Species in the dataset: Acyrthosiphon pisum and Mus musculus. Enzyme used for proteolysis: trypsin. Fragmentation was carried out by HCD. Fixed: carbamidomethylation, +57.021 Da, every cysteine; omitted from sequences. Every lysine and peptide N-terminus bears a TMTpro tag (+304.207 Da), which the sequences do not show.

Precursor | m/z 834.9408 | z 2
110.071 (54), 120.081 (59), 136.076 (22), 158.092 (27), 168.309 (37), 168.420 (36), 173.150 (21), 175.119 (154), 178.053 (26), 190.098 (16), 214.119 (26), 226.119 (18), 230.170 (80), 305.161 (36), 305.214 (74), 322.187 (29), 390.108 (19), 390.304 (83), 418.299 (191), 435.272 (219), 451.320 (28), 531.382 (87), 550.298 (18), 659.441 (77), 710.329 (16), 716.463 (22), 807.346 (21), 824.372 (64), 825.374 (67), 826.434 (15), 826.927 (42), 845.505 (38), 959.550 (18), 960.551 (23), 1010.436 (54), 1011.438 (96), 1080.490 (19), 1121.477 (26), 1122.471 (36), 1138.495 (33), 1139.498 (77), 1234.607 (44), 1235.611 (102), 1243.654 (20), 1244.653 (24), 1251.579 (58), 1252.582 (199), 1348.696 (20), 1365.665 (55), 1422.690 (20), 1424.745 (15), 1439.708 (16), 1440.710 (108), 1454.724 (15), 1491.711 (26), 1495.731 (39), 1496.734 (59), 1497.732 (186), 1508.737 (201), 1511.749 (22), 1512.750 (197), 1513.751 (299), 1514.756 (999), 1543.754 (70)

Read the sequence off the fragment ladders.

Converting the precursor at m/z 834.9408 (2+) to neutral mass gives 1667.867 Da.

y ions in order from the C-terminus, measured from water plus a proton (19.018):
y1 175.119: +156.101 = R
y2 322.187: +147.068 = F
y3 435.272: +113.085 = L/I
y4 550.298: +115.026 = D
y5 710.329: +160.031 = C(+57.02)
y6 824.372: +114.043 = N
y? 1010.436: +186.064 = a mass that would fit W, or A + D, or E + G
y? 1138.495: +128.059 = Q
y? 1251.579: +113.084 = L/I
Gap between the last y ion and the whole peptide (MH+): 417.30 = L/I with the terminal +304.21

b ladder (N-terminus first), start = proton (1.007):
b1 418.299: +417.292 = L/I with the terminal +304.21
b2 531.382: +113.083 = L/I
b3 659.441: +128.059 = Q
b4 716.463: +57.022 = G
b5 845.505: +129.042 = E
b6 959.550: +114.045 = N
b8 1234.607: +275.057 = a mass that would fit C(+57.02) + D
What remains between the final b ion and the whole peptide (MH+, less water)? 416.26 = an unread stretch

The peptide assignment is LLQGENCDIFR, for which the calculated mass is 1667.863 Da. The steps do not tell L from I, so the letters chosen there are not shown by the ladders.

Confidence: 99%
Labelled peaks:
120.081  F immonium
158.092  y1-NH3
175.119  y1
305.161  y2-NH3
305.214  intact tag
322.187  y2
390.108  internal NCD
390.304  a1
418.299  b1
435.272  y3
531.382  b2
550.298  y4
659.441  b3
710.329  y5
716.463  b4
807.346  y6-NH3
824.372  y6
825.374  y6 13C
845.505  b5
959.550  b6
1010.436  y8
1121.477  y9-NH3
1138.495  y9
1234.607  b8
1251.579  y10